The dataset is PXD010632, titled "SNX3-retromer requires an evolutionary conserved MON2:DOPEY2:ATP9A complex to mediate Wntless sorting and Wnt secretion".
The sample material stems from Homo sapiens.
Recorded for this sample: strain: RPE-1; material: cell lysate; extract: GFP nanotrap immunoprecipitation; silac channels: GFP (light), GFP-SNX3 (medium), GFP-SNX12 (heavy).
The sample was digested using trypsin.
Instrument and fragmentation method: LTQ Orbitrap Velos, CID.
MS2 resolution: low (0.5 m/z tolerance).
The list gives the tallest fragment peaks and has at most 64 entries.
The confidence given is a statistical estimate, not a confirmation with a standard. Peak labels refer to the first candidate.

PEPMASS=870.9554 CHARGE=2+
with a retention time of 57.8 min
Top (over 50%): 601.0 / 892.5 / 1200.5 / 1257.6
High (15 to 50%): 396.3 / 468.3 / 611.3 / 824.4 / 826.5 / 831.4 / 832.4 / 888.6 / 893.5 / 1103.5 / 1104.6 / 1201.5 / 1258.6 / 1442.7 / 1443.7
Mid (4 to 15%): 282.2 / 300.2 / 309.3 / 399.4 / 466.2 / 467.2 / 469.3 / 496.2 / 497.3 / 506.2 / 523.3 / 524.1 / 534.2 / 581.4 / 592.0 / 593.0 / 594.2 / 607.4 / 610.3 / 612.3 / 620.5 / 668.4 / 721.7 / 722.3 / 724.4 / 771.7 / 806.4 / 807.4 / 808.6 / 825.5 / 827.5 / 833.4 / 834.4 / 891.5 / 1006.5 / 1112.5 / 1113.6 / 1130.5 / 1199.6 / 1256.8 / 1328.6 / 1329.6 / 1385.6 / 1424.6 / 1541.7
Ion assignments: 497.3 y5, 611.3 y6, 724.4 y7, 892.5 y9, 1006.5 y10, 1103.5 y11, 1200.5 y12, 601.0 y12 2+, 1257.6 y13, 1328.6 y14, 1385.6 y15, 1442.7 y16, 722.3 y16 2+, 1541.7 y17, 771.7 y17 2+, 1130.5 b13, 592.0 y12-H2O 2+, 1424.6 y16-H2O, 396.3 b5-NH3, 466.2 b6-H2O, 467.2 b6-NH3, 523.3 b7-H2O, 524.1 b7-NH3, 831.4 b10-H2O, 832.4 b10-NH3, 1112.5 b13-H2O, 1113.6 b13-NH3, 610.3 a8, 612.3 y6 isotope, 833.4 b10-NH3 isotope, 893.5 y9 isotope, 1104.6 y11 isotope, 1201.5 y12 isotope, 1258.6 y13 isotope, 1443.7 y16 isotope
Possible peptides:
- QAVGGAGPPNPAINGSAPR(+10.01) 99%
Error: +1.1 ppm; Protein's organism: Homo sapiens; Observed mass: 1739.896 Da; Residues the ladder does not order: Q1-A2, P11-A12, G15-R19